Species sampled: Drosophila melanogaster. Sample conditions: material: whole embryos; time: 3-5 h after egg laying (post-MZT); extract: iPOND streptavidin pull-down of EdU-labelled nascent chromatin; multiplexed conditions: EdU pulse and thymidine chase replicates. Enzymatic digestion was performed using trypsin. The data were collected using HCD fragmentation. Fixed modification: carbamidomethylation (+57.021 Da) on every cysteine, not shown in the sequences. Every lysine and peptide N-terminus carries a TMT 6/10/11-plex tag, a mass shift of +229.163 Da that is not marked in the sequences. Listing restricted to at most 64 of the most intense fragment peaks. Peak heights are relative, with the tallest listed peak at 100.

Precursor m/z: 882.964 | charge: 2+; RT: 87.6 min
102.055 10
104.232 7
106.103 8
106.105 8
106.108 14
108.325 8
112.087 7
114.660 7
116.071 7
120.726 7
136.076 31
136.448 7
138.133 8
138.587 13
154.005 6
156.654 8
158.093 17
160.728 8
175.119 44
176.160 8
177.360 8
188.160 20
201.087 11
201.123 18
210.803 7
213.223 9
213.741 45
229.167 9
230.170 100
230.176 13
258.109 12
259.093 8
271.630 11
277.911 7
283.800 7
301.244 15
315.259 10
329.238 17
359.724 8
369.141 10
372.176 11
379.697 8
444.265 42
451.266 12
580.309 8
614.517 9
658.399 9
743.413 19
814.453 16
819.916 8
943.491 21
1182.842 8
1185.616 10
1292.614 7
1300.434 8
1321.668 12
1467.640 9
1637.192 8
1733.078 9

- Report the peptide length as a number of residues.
  Its length is 13 residues.

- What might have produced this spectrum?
  VDLEGAELEEYLR
Confidence in the match: confident
Alternative assignments: -

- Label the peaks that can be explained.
  * 102.055 = Imm-E
* 112.087 = Imm-R-NH3
* 136.076 = Imm-Y
* 158.093 = y(1)-NH3+
* 175.119 = y(1)+
* 230.170 = tag ion
* 258.109 = int(EGA)
* 301.244 = a(1)+
* 329.238 = b(1)+
* 372.176 = int(ELE)
* 444.265 = b(2)+
* 451.266 = y(3)+
* 580.309 = y(4)+
* 743.413 = b(5)+
* 814.453 = b(6)+
* 943.491 = b(7)+
* 1185.616 = b(9)+
* 1321.668 = y(11)+